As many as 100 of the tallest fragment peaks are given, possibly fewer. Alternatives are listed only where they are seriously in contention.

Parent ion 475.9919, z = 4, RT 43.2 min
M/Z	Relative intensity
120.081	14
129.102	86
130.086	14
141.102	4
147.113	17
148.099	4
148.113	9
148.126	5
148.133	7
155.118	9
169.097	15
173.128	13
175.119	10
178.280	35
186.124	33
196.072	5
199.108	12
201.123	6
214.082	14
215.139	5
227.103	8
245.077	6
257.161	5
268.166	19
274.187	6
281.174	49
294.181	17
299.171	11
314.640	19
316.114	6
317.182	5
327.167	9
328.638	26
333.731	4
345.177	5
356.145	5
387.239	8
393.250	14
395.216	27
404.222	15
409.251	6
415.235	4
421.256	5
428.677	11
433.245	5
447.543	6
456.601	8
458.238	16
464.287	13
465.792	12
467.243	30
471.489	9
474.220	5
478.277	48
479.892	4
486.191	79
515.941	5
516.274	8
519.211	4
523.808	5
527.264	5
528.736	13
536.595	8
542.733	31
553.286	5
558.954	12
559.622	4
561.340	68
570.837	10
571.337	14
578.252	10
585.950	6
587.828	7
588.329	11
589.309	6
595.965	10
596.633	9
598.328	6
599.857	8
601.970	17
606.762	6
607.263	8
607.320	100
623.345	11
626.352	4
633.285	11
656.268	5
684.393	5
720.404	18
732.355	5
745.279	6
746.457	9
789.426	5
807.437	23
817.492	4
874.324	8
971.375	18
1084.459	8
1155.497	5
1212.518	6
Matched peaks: nothing assigned
Rank 1: not identified
Neutral mass: 1899.938 Da

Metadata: The sample derives from Bacillus subtilis subsp. subtilis str. 168. Sample conditions: strain: 168; material: cells, soluble proteome; treatment: in-cell crosslinking with DSSO; extract: crosslinked peptides enriched by cation exchange and size exclusion chromatography. Protein cleavage by trypsin. Instrument used: Orbitrap Fusion Lumos.